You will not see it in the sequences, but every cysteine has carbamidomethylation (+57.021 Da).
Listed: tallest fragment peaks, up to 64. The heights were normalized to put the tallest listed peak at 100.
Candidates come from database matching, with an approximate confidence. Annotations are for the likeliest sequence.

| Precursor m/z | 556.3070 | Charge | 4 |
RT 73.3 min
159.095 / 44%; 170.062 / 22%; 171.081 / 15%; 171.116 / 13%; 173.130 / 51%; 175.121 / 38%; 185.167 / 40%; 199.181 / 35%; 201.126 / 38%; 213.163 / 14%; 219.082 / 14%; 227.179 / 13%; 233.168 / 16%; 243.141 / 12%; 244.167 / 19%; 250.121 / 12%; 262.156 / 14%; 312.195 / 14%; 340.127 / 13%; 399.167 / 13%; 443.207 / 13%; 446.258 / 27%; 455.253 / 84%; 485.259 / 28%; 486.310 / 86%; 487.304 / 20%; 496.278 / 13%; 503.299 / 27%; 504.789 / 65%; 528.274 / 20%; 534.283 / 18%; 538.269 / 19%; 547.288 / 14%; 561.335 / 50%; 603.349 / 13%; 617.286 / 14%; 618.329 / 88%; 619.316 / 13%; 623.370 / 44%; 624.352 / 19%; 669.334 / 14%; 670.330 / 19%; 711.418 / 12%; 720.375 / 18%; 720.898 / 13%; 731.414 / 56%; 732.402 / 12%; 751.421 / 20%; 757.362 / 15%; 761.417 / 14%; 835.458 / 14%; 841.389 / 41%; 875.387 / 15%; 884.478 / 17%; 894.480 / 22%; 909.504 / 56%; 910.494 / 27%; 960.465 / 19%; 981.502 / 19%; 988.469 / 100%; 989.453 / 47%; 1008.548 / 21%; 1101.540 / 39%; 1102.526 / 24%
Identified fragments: 175.121: y1 +R | 486.310: y4 +PTL | 623.370: y5 +H | 751.421: y6 +Q | 909.504: y8 +GT | 455.253: y8++ | 1008.548: y9 +V | 504.789: y9++ | 561.335: y10++ +L | 201.126: b2 +IS | 485.259: b4 +FH | 669.334: b6 +PS | 841.389: b8 +GD | 988.469: b9 +F | 1101.540: b10 +I | 835.458: y7-NH3 | 496.278: y9-NH3++ | 173.130: a2 | 960.465: a9 | 185.167: internal LV-CO | 199.181: internal IL-CO | 213.163: internal LV | 227.179: internal IL | 312.195: internal PTL
ID: ISFHPSGDFILVGTQHPTLR
Confidence: 0.99
Elemental formula: C102H156N28O28
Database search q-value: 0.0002
Measured neutral mass: 2221.199 Da
Residues whose order the peaks leave open: I1-S2, F3-H4, P5-S6, G7-D8, G13-T14, P17-L19

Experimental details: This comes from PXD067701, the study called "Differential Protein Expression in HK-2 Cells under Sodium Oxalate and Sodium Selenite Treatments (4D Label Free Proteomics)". Organism of origin: Homo sapiens. Sample details: strain: HK-2; material: cells. Proteolysis: trypsin. Tandem mass spectra were obtained on Q Exactive by means of HCD fragmentation.